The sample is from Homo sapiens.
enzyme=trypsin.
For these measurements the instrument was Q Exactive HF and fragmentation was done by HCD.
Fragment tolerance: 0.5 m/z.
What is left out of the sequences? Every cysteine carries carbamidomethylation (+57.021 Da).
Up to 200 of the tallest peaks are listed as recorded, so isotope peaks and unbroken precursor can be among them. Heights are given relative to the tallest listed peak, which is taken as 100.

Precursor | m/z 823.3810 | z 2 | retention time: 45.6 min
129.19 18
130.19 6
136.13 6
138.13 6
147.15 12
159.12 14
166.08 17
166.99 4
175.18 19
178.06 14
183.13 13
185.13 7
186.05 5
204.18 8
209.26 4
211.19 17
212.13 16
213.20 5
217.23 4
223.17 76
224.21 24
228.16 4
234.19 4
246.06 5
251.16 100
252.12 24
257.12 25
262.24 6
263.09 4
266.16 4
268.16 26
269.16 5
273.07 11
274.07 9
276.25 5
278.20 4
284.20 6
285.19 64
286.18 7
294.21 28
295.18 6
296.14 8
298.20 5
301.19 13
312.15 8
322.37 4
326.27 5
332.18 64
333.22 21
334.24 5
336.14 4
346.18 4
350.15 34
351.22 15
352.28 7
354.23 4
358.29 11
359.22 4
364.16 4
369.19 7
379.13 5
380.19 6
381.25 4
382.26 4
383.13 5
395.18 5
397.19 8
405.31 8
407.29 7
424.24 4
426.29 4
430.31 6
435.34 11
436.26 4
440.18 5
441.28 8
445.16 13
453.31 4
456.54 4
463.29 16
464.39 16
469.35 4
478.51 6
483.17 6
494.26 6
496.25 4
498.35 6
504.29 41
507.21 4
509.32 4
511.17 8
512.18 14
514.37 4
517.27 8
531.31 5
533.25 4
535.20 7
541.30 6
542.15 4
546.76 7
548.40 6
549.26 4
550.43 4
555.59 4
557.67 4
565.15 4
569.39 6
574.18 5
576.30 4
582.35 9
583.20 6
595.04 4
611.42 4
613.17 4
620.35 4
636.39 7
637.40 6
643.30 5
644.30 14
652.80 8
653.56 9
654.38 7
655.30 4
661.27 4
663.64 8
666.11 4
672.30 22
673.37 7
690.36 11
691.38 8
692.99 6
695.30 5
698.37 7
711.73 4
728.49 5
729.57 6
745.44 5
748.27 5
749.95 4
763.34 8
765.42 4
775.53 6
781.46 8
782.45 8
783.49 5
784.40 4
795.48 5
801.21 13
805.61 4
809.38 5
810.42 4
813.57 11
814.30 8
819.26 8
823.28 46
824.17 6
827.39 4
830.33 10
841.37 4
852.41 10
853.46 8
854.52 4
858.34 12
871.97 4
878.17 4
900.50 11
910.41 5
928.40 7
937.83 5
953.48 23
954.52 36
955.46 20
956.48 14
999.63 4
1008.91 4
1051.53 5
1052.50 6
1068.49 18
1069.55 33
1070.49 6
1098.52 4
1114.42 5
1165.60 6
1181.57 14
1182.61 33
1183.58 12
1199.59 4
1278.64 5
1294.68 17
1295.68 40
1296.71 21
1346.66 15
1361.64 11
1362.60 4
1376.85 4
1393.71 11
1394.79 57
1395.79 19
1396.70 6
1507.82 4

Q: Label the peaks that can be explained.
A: {"129.19": "y1-H2O", "147.15": "y1", "159.12": "imm(W)", "257.12": "a2", "285.19": "b2", "294.21": "y2", "407.29": "y3", "445.16": "b3", "504.29": "y4", "574.18": "b4", "643.30": "b5-H2O", "661.27": "b5", "672.30": "y5-H2O or y11-H2O 2+", "690.36": "y5", "748.27": "b6", "801.21": "b7-H2O", "819.26": "b7", "827.39": "y6", "1361.64": "y11", "1362.60": "y11 isotope"}

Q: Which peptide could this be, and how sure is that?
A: FHCESSAHWPIFK, probability 99%

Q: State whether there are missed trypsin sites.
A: No missed cleavages.

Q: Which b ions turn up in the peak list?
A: b2, b3, b4, b5, b6 and b7.

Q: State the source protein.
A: Eukaryotic translation initiation factor 3 subunit B (EIF3B, P55884), residues 418 to 430.

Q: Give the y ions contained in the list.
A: y1, y2, y3, y4, y5, y6 and y11.